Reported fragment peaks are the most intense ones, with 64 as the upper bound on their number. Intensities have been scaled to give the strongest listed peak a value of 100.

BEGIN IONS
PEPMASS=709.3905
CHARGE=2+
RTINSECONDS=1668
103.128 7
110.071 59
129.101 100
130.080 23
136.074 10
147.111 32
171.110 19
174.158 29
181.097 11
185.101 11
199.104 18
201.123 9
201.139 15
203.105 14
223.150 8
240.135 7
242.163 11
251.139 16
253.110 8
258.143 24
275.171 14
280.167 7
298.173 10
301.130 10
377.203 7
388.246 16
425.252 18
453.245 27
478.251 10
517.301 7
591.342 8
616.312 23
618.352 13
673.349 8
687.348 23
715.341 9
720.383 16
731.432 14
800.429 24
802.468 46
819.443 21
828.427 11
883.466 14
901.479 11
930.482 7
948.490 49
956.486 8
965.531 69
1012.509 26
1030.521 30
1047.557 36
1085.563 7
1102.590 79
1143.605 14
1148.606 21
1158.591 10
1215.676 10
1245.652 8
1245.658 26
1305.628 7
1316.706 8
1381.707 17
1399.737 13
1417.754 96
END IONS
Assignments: y1 +K at 147.111; y2 +Q at 275.171; y4 +EL at 517.301; y5 +T at 618.352; y6 +L at 731.432; y7 +A at 802.468; y8 +Y at 965.531; y9 +H at 1102.590; y10 +L at 1215.676; b2 +TT at 203.105; b4 +LH at 453.245; b5 +Y at 616.312; b6 +A at 687.348; b7 +L at 800.429; b8 +T at 901.479; b9 +E at 1030.521; b10 +L at 1143.605; y1-H2O at 129.101; y2-NH3 at 258.143; y9-NH3 at 1085.563; b3-H2O at 298.173; b8-H2O at 883.466; b9-H2O at 1012.509; a4 at 425.252; internal HY at 301.130; H immonium at 110.071; Y immonium at 136.074
Rank 1: TTLHYALTELQK (high)
Elemental formula: C64H104N16O20 | Precursor mass error: +3.6 ppm | Share of listed intensity explained: 54% | Backbone bonds with an ion: 10 of 11 | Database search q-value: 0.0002 | Precursor neutral mass: 1416.766 Da

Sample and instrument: Proteins were subjected to digestion with trypsin.